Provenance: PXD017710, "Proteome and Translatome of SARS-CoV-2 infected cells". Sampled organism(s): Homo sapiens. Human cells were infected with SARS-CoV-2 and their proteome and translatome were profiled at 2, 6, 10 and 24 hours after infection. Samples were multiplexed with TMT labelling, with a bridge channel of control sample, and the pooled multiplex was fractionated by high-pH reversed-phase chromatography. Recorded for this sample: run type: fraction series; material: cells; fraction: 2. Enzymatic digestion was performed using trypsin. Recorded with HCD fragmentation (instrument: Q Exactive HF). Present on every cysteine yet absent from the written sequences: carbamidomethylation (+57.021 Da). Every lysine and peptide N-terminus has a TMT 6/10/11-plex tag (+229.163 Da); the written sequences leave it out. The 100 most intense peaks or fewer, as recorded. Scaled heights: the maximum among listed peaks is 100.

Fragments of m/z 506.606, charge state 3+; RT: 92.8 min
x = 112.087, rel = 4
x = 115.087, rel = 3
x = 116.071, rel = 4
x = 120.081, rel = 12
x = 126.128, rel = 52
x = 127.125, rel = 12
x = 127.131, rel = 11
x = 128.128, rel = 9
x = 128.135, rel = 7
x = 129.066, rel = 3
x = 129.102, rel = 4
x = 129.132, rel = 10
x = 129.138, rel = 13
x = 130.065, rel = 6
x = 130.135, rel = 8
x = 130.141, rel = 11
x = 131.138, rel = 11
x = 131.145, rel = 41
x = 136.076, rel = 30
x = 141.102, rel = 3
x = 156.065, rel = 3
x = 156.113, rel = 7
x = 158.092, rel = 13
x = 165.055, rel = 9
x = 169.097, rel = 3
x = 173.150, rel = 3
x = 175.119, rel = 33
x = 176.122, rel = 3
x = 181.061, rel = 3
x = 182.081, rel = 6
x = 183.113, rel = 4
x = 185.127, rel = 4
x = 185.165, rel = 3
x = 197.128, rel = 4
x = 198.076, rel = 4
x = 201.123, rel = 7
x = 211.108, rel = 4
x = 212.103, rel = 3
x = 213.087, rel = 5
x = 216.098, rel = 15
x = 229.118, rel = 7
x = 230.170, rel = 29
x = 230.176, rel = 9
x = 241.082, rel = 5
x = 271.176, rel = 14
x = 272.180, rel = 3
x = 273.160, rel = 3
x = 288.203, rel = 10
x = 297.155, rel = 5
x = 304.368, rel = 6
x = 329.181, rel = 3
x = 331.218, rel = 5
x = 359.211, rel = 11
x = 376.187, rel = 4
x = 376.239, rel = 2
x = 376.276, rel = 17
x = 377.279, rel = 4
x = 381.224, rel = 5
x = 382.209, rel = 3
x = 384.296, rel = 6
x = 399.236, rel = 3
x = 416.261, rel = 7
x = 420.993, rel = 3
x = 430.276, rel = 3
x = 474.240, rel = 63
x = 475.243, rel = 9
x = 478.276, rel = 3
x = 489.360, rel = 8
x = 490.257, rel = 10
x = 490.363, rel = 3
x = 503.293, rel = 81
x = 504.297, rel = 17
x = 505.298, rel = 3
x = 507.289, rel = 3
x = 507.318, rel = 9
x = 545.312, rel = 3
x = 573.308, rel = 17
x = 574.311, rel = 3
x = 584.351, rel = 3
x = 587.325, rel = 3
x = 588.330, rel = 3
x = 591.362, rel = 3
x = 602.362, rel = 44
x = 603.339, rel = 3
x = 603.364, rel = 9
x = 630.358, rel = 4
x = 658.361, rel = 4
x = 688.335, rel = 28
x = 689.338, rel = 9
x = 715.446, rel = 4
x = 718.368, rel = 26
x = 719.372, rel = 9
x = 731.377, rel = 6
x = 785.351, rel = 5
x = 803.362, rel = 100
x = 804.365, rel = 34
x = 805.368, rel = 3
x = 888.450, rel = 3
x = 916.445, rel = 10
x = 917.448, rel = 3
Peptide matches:
#1 EDVDDLVSQLR [99%]
Molecular formula: C61[13C]4H109N16[15N]O24
Theoretical neutral mass: 1516.7936 Da
Explained intensity: 73%
Bonds covered: 10 of 10
Protein's organism: Homo sapiens
Neutral mass: 1516.796 Da
Order taken from the database: none
Marked peaks: 112.087 -> imm. R-NH3 | 126.128 -> tag reporter | 127.125 -> tag reporter | 127.131 -> tag reporter | 128.128 -> tag reporter | 128.135 -> tag reporter | 129.132 -> tag reporter | 129.138 -> tag reporter | 130.135 -> tag reporter | 130.141 -> tag reporter | 131.138 -> tag reporter | 131.145 -> tag reporter | 158.092 -> y1-NH3 | 175.119 -> y1 | 176.122 -> y1 iso1 | 201.123 -> internal-DL-CO | 216.098 -> internal-SQ | 229.118 -> internal-DL | 230.170 -> whole tag | 271.176 -> y2-NH3 | 272.180 -> y2-NH3 iso1 | 288.203 -> y2 | 329.181 -> internal-SQL | 331.218 -> a1 | 359.211 -> b1 | 399.236 -> y3-NH3 | 416.261 -> y3 | 474.240 -> b2 | 475.243 -> b2 iso1 | 503.293 -> y4 | 504.297 -> y4 iso1 | 505.298 -> y4 iso2 | 545.312 -> a3 | 573.308 -> b3 | 574.311 -> b3 iso1 | 584.351 -> y5-H2O | 602.362 -> y5 | 603.364 -> y5 iso1 | 688.335 -> b4 | 689.338 -> b4 iso1 | 715.446 -> y6 | 785.351 -> b5-H2O | 803.362 -> b5 | 804.365 -> b5 iso1 | 805.368 -> b5 iso2 | 888.450 -> a6 | 916.445 -> b6 | 917.448 -> b6 iso1